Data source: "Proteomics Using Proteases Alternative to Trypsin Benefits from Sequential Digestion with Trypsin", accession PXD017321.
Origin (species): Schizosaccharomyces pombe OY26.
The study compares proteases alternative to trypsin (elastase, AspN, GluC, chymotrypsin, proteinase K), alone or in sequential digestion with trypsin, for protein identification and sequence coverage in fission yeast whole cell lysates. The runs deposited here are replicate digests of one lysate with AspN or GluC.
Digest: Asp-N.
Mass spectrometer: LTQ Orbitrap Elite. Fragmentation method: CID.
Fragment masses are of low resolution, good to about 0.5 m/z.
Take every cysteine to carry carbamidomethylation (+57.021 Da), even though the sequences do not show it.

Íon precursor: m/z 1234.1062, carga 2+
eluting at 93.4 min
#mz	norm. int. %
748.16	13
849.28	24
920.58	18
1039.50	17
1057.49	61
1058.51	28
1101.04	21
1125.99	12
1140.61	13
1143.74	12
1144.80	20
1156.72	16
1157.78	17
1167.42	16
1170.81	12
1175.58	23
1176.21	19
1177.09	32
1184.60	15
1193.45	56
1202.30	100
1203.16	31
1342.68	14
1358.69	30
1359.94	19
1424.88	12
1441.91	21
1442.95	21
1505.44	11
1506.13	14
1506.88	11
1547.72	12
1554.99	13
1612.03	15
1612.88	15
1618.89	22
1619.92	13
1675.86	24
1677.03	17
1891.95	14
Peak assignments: b8 at 849.28 | y9 at 920.58 | y10-H2O at 1039.50 | y10 at 1057.49 | y10 M+1 at 1058.51 | y21²⁺ at 1125.99 | y11 at 1156.72 | b22²⁺ at 1175.58 | y22²⁺ at 1177.09 | y13 at 1358.69 | b14 at 1547.72 | y15 at 1618.89 | y15 M+1 at 1619.92 | y16 at 1675.86 | y16 M+1 at 1677.03 | b18 at 1891.95
Assignment: DTFGIEEGLM(+15.99)TTVHATTATQKTV - confident
Theoretical neutral mass: 2466.1948 Da | Mass error: +1.2 ppm | Intensity explained: 42% | Bond coverage: 10 of 22 | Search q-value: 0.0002 | Measured neutral mass: 2466.198 Da